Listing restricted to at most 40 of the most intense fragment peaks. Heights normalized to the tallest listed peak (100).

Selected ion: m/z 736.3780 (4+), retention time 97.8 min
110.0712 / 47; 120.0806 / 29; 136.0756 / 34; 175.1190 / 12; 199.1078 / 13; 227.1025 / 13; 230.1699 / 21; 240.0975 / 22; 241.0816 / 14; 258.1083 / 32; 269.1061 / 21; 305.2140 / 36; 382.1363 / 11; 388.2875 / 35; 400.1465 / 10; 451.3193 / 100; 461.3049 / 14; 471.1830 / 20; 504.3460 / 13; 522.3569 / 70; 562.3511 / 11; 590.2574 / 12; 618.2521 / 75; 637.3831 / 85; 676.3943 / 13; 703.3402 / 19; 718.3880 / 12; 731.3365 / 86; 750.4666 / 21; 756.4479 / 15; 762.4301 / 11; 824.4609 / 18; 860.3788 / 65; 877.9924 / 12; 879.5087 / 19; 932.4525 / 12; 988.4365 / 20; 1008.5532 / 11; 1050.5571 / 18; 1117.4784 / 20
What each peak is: 451.3193 is y1 +K(+304.21), 522.3569 is y2 +A, 637.3831 is y3 +D, 750.4666 is y4 +I, 879.5087 is y5 +E, 1008.5532 is y6 +E, 756.4479 is y8^2 +K(+304.21)A, 877.9924 is y10^2 +NE, 269.1061 is b2 +HM, 400.1465 is b3 +M, 471.1830 is b4 +A, 618.2521 is b5 +F, 731.3365 is b6 +I, 860.3788 is b7 +E, 988.4365 is b8 +Q, 1117.4784 is b9 +E, 932.4525 is b13^2, 504.3460 is y2-H2O, 382.1363 is b3-H2O, 590.2574 is a5, 703.3402 is a6, 240.0975 is internal EQ-H2O, 258.1083 is internal EQ, 562.3511 is internal EK(+304.21), 676.3943 is internal NEK(+304.21), 762.4301 is internal EK(+304.21)AE, 110.0712 is imm H, 120.0806 is imm F, 305.2140 is cleaved tag
Top hit: HMMAFIEQEANEK(+304.21)AEEIDAK(+304.21) (99%)
Chemical formula: C115[13C]14H206N28[15N]4O41S2 | Monoisotopic mass: 2941.4811 Da | Explained intensity: 82% | Cleavages seen: 17 of 19

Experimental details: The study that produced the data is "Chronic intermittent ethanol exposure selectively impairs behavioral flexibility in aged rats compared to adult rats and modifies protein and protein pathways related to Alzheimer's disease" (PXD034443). Sample origin: Rattus norvegicus. Sample conditions: material: hippocampus; time: young adult (8 weeks old at start); extract: phosphopeptide enrichment; tmt mix: ethanol gavage and water gavage rats; fraction: 3. Proteins were digested with trypsin. The instrument in this experiment was Q Exactive HF.